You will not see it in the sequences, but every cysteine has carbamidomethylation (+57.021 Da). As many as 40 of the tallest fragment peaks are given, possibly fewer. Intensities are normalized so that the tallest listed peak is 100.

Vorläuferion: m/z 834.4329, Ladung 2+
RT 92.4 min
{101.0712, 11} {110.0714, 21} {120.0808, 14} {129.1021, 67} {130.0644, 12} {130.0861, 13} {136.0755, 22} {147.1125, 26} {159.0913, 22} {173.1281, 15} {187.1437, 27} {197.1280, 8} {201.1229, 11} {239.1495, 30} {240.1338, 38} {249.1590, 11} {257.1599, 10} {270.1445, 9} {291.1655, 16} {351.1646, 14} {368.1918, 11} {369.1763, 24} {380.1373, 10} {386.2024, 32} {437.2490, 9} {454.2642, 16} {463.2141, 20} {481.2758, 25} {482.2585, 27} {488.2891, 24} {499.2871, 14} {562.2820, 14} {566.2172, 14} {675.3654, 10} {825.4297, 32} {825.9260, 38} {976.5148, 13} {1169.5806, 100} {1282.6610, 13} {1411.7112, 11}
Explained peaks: 147.1125 (y1); 291.1655 (y3); 463.2141 (y5); 562.2820 (y6); 675.3654 (y7); 1169.5806 (y11); 1282.6610 (y12); 1411.7112 (y13); 257.1599 (b2); 386.2024 (b3); 499.2871 (b4); 129.1021 (y1-H2O); 130.0861 (y1-NH3); 239.1495 (b2-H2O); 240.1338 (b2-NH3); 368.1918 (b3-H2O); 369.1763 (b3-NH3); 481.2758 (b4-H2O); 482.2585 (b4-NH3); 101.0712 (a1); 825.4297 (precursor-H2O^2); 825.9260 (precursor-NH3^2); 120.0808 (imm(F)); 136.0755 (imm(Y))
Top candidate: QKEIPFSYLVGDSGK 99%
Modified residues: none; Chemical formula: C76H118N18O24; Calculated mass: 1666.8566 Da; Intensity explained: 72%; Bonds covered: 8 of 14; Organism: Homo sapiens; Order taken from the database: Q1-K2, P5-Y8, G11-D12, S13-G14

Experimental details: The sample material stems from Homo sapiens. Protein digestion was performed with trypsin. Peptide fragmentation: HCD.